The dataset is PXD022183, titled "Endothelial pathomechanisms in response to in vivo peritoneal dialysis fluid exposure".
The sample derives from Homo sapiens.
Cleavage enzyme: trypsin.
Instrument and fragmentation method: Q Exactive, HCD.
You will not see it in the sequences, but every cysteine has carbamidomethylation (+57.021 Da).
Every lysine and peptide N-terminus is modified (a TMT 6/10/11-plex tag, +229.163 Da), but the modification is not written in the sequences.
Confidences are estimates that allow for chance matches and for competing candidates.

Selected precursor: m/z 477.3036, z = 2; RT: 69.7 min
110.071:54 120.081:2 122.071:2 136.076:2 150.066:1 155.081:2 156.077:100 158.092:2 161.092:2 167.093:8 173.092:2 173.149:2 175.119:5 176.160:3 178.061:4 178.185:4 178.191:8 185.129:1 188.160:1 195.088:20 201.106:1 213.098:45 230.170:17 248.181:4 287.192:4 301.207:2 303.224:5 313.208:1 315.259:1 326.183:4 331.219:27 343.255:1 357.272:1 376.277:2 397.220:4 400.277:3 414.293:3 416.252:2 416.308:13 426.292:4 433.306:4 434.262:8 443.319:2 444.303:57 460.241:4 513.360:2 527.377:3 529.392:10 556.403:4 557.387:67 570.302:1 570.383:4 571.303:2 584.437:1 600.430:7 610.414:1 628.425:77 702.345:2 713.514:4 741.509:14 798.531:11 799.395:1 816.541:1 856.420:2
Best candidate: TIIALGH (confidence 0.99)
Mods: only the fixed ones
Formula: C41[13C]4H77N10[15N]O11
Monoisotopic mass: 952.5909 Da
Precursor error: +1.9 ppm
Intensity explained: 82%
Backbone bonds with an ion: 6 of 6
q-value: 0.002
Protein: Cullin-associated NEDD8-dissociated protein 1 (CAND1, Q86VP6)
Species: Homo sapiens
Observed mass: 952.593 Da
Assigned peaks: 156.077 y(1), 213.098 y(2), 326.183 y(3), 397.220 y(4), 331.219 b(1), 444.303 b(2), 557.387 b(3), 628.425 b(4), 741.509 b(5), 798.531 b(6), 195.088 y(2)-H2O, 426.292 b(2)-H2O, 610.414 b(4)-H2O, 303.224 a(1), 416.308 a(2), 529.392 a(3), 600.430 a(4), 713.514 a(5), 185.129 int. IA, 110.071 Imm-H, 230.170 tag ion